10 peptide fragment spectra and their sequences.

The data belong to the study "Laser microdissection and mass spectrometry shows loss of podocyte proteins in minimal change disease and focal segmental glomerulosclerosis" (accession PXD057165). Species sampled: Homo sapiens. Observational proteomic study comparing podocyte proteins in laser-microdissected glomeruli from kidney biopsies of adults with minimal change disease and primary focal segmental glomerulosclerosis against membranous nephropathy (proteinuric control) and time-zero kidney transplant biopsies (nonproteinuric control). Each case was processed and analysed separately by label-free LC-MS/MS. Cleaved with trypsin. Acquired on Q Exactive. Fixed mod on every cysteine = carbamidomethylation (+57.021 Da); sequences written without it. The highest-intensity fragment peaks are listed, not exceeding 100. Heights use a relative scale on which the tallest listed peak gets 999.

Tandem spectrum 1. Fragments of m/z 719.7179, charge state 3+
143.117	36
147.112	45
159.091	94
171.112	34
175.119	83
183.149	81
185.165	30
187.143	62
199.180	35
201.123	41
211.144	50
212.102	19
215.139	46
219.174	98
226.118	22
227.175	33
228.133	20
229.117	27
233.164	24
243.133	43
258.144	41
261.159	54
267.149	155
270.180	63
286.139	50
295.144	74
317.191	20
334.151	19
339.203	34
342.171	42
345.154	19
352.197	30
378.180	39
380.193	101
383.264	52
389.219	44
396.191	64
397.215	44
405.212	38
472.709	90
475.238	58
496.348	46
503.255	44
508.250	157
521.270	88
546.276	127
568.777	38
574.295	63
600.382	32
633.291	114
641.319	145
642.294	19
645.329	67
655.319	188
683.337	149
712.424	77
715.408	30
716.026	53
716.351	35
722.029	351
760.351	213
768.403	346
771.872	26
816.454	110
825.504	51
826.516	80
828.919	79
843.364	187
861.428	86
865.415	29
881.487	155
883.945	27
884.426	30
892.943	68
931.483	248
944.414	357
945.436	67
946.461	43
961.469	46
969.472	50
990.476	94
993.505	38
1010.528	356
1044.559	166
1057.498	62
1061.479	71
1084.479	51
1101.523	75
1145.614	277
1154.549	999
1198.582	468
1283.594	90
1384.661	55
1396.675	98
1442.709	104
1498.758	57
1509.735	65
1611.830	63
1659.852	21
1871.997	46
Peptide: AVVILVTDVSVDSVDAAADAAR, 90%
Fragment matches: 175.119 (y(1)+), 317.191 (y(3)+), 503.255 (y(5)+), 574.295 (y(6)+), 645.329 (y(7)+), 760.351 (y(8)+), 946.461 (y(10)+), 1061.479 (y(11)+), 171.112 (b(2)+), 270.180 (b(3)+), 383.264 (b(4)+), 496.348 (b(5)+), 143.117 (a(2)+)

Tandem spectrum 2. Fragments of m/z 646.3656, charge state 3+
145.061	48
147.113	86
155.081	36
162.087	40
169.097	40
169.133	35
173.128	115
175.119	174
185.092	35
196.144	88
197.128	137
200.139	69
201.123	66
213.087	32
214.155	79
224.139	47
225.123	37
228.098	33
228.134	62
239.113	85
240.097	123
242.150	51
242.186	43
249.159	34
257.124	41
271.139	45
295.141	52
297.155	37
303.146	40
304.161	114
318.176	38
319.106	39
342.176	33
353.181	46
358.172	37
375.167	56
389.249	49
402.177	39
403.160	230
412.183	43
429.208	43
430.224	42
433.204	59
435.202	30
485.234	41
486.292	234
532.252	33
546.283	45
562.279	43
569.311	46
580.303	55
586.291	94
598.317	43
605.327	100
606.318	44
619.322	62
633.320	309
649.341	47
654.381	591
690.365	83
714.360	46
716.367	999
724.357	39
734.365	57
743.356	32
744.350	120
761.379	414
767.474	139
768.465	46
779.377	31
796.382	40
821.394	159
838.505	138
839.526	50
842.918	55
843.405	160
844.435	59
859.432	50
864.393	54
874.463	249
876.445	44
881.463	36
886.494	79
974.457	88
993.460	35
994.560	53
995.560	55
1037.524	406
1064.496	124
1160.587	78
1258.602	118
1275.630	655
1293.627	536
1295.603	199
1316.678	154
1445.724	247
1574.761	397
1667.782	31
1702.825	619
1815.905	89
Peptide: VPGSDKLPSVLKPGASAASR, 90%
Fragment matches: 175.119 (y(1)+), 716.367 (y(8)+), 197.128 (b(2)+), 881.463 (b(9)+), 169.133 (a(2)+)

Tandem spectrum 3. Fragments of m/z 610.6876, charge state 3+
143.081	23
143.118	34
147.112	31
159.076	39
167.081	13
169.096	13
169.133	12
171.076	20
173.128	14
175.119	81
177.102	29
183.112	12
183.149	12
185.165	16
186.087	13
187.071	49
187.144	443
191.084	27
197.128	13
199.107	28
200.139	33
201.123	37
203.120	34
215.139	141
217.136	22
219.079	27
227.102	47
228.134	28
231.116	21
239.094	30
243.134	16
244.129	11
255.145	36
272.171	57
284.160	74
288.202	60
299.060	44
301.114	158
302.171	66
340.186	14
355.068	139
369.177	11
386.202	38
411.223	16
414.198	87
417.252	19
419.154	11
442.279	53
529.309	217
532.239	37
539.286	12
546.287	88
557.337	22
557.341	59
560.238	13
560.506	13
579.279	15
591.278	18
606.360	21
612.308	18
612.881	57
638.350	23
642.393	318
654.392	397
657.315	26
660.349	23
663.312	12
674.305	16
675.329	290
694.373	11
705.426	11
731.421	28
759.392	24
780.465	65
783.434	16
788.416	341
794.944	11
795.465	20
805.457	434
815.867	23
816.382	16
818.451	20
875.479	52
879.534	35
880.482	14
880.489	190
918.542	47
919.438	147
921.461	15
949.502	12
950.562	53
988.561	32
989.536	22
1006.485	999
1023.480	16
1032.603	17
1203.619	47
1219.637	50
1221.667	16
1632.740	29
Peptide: KLPELAAGVAPEPPLATR, 90%
Fragment matches: 175.119 (y(1)+), 557.341 (y(5)+), 654.392 (y(6)+), 783.434 (y(7)+), 880.489 (y(8)+), 794.944 (y(16)++), 780.465 (b(8)+), 879.534 (b(9)+), 950.562 (b(10)+), 442.279 (y(4)-H2O+), 1032.603 (y(10)-H2O+), 705.426 (b(7)-H2O+)

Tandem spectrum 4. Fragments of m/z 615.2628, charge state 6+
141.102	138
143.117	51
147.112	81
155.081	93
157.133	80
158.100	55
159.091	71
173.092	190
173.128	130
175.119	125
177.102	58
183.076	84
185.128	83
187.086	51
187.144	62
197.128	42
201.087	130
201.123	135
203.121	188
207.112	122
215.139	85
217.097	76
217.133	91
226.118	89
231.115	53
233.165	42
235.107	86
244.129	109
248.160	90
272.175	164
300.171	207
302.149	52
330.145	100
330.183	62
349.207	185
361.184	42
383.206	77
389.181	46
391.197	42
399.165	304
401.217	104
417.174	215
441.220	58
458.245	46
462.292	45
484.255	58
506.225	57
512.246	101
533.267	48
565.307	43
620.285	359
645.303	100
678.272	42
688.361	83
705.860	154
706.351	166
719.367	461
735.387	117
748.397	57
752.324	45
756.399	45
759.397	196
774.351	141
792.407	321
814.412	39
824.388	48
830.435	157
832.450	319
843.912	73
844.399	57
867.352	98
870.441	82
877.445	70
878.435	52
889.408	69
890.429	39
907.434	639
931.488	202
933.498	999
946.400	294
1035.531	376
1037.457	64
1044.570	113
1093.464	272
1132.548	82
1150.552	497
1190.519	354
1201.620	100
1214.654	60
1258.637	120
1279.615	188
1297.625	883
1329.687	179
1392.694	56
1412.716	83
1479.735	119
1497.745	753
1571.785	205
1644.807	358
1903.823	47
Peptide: MVTALGTHWHPEHFCCVSCGEPFGDEGFHER, 90%
Fragment matches: 175.119 (y(1)+), 441.220 (y(3)+), 645.303 (y(5)+), 774.351 (y(6)+), 946.400 (y(8)+), 1093.464 (y(9)+), 1190.519 (y(10)+), 231.115 (b(2)+), 203.121 (a(2)+), 159.091 (Imm-W)

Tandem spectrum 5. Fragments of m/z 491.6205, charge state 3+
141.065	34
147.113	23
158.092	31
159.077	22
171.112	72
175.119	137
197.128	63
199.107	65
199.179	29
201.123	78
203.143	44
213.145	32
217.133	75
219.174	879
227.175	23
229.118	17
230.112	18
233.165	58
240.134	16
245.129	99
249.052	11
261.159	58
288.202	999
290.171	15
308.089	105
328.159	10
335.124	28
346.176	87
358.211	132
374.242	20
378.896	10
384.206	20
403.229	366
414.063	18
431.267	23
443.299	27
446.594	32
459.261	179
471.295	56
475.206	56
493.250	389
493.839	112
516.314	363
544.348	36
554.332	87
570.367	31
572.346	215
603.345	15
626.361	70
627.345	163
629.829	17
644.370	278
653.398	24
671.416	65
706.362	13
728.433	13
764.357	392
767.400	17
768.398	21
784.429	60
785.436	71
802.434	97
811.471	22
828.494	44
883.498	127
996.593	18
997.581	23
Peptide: TPFLLVGTQIDLR, 99%
Fragment matches: 175.119 (y(1)+), 288.202 (y(2)+), 403.229 (y(3)+), 516.314 (y(4)+), 644.370 (y(5)+), 802.434 (y(7)+), 199.107 (b(2)+), 346.176 (b(3)+), 459.261 (b(4)+), 572.346 (b(5)+), 671.416 (b(6)+), 728.433 (b(7)+), 158.092 (y(1)-NH3+), 626.361 (y(5)-H2O+), 627.345 (y(5)-NH3+), 784.429 (y(7)-H2O+), 883.498 (y(8)-H2O+), 996.593 (y(9)-H2O+), 554.332 (b(5)-H2O+), 653.398 (b(6)-H2O+), 811.471 (b(8)-H2O+), 171.112 (a(2)+), 431.267 (a(4)+), 544.348 (a(5)+), 141.065 (internal GT-H2O), 159.077 (internal GT), 199.179 (internal LL-CO), 201.123 (internal ID-CO), 217.133 (internal PF-CO), 227.175 (internal LL), 229.118 (internal ID), 230.112 (internal TQ), 233.165 (internal FL-CO), 245.129 (internal PF), 261.159 (internal FL), 358.211 (internal PFL), 374.242 (internal FLL), 471.295 (internal PFLL), 570.367 (internal PFLLV)

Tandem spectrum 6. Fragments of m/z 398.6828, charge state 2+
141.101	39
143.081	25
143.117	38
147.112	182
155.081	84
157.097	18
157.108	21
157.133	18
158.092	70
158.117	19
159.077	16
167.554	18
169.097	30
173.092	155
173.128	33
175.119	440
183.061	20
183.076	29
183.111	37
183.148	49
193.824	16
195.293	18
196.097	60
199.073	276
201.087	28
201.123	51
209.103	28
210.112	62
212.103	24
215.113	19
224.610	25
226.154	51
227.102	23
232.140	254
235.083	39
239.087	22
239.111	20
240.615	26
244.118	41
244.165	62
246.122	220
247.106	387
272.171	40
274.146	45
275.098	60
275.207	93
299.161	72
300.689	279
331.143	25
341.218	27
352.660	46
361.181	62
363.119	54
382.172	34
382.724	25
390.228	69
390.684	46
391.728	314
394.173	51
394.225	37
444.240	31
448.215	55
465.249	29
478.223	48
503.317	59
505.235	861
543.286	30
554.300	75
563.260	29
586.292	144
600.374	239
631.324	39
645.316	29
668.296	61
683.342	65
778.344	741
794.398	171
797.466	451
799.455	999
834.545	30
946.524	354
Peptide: QYGSEGR, 99%
Fragment matches: 175.119 (y(1)+), 232.140 (y(2)+), 361.181 (y(3)+), 448.215 (y(4)+), 224.610 (y(4)++), 505.235 (y(5)+), 668.296 (y(6)+), 157.108 (y(1)-H2O+), 158.092 (y(1)-NH3+), 215.113 (y(2)-NH3+), 244.118 (y(5)-H2O++), 275.098 (b(2)-NH3+), 331.143 (b(3)-H2O+)

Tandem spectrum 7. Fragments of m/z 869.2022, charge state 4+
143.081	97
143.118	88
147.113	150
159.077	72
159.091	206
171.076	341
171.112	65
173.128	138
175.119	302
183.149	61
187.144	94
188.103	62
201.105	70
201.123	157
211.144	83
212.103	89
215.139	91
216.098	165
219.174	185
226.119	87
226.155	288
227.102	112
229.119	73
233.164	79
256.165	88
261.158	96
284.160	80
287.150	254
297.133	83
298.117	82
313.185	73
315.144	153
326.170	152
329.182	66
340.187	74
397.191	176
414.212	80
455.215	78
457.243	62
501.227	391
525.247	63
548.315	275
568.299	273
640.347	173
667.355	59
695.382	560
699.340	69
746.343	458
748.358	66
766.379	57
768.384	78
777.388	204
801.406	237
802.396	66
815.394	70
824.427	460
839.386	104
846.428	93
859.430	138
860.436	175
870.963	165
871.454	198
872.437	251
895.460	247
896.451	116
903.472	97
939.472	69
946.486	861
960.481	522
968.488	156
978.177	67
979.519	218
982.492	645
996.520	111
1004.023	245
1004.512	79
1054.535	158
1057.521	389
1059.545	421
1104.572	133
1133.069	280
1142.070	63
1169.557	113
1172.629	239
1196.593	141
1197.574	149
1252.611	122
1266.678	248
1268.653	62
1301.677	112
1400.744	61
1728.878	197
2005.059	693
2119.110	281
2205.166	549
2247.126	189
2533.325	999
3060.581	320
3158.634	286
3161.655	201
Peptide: QWVESSPKPMVSLLGSGRPTGSPLSAEFSGTRK, 90%
Fragment matches: 147.113 (y(1)+), 548.315 (y(5)+), 695.382 (y(6)+), 824.427 (y(7)+), 895.460 (y(8)+), 982.492 (y(9)+), 640.347 (y(12)++), 946.486 (y(19)++), 2005.059 (y(20)+), 2205.166 (y(22)+), 1266.678 (y(25)++), 3060.581 (y(30)+), 315.144 (b(2)+), 414.212 (b(3)+), 860.436 (b(25)+++), 297.133 (b(2)-H2O+), 298.117 (b(2)-NH3+), 397.191 (b(3)-NH3+), 525.247 (b(4)-H2O+), 1252.611 (b(11)-NH3+), 1133.069 (b(22)-NH3++), 287.150 (a(2)+), 313.185 (internal SPK), 159.091 (Imm-W)

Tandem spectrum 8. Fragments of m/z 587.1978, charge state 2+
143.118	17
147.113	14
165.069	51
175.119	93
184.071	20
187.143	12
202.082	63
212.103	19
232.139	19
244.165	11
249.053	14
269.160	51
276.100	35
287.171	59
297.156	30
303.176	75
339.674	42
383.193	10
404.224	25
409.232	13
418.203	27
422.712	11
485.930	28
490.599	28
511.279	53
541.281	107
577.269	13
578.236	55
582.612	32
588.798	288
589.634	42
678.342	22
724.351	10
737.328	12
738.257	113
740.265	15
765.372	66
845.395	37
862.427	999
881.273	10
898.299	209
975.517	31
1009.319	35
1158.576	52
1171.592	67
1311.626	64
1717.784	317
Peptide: M(+15.99)QCCCDAGR, 99%
Fragment matches: 175.119 (y(1)+), 232.139 (y(2)+), 303.176 (y(3)+), 418.203 (y(4)+), 578.236 (y(5)+), 738.257 (y(6)+), 898.299 (y(7)+), 276.100 (b(2)+), 881.273 (y(7)-NH3+), 1009.319 (y(8)-NH3+), 212.103 (b(2)-CH4SO+)

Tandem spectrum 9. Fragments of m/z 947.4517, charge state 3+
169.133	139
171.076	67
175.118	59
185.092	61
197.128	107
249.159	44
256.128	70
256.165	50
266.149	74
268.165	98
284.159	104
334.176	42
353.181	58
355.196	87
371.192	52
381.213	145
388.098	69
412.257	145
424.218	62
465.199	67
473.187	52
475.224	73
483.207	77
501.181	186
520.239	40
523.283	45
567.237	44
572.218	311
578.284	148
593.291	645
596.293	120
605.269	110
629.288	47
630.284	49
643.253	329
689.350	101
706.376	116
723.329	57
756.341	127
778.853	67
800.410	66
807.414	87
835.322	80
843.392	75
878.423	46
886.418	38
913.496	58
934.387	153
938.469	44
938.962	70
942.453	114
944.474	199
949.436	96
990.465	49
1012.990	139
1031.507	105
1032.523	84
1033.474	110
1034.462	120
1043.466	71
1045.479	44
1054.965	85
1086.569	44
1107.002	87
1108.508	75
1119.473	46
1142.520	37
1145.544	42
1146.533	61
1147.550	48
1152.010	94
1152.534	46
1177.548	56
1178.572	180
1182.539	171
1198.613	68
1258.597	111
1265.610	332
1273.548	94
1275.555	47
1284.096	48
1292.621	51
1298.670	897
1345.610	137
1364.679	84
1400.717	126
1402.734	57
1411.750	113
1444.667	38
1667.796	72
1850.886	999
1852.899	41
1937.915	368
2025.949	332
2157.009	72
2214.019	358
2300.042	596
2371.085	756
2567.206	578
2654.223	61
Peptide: VSSPVASGMSSPSGGSTVSFSHTLPDFSK, 99%
Fragment matches: 381.213 (y(3)+), 593.291 (y(5)+), 706.376 (y(6)+), 807.414 (y(7)+), 944.474 (y(8)+), 1031.507 (y(9)+), 1178.572 (y(10)+), 1265.610 (y(11)+), 1364.679 (y(12)+), 1850.886 (y(18)+), 1937.915 (y(19)+), 1012.990 (y(20)++), 1107.002 (y(22)++), 2300.042 (y(23)+), 2371.085 (y(24)+), 2567.206 (y(26)+), 1284.096 (y(26)++), 2654.223 (y(27)+), 371.192 (b(4)+), 990.465 (b(11)+), 689.350 (y(6)-NH3+), 1177.548 (y(24)-NH3++), 256.128 (b(3)-H2O+), 353.181 (b(4)-H2O+), 523.283 (b(6)-H2O+), 169.133 (internal PV-CO), 185.092 (internal SP), 197.128 (internal PV), 266.149 (internal SPV-H2O), 268.165 (internal PVA), 284.159 (internal SPV), 334.176 (internal VSF), 355.196 (internal SPVA)

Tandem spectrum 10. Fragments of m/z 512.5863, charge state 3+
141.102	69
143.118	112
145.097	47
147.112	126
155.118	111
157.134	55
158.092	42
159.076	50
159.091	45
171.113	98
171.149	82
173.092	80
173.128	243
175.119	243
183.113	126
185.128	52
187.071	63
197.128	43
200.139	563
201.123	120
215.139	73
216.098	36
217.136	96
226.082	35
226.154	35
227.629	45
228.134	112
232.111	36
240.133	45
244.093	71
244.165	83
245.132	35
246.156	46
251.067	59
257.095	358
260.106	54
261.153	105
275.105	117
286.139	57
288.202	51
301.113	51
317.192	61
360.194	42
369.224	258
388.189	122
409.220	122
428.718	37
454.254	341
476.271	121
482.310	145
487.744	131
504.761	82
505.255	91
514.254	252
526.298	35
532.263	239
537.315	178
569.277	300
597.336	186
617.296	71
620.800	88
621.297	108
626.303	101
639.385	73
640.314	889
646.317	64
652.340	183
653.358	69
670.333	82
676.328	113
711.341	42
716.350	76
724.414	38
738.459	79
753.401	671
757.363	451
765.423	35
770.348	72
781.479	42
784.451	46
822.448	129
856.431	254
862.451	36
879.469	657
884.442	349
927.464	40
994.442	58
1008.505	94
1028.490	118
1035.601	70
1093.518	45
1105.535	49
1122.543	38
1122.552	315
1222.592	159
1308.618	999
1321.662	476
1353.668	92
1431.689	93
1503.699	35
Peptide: NIGENEGGIDKFSR, 99%
Fragment matches: 175.119 (y(1)+), 409.220 (y(3)+), 537.315 (y(4)+), 652.340 (y(5)+), 765.423 (y(6)+), 822.448 (y(7)+), 879.469 (y(8)+), 1008.505 (y(9)+), 504.761 (y(9)++), 1122.552 (y(10)+), 626.303 (y(11)++), 1308.618 (y(12)+), 228.134 (b(2)+), 158.092 (y(1)-NH3+), 1105.535 (y(10)-NH3+), 617.296 (y(11)-H2O++), 200.139 (a(2)+), 226.082 (internal EGG-H2O), 244.093 (internal EGG), 286.139 (internal GID), 301.113 (internal GEN)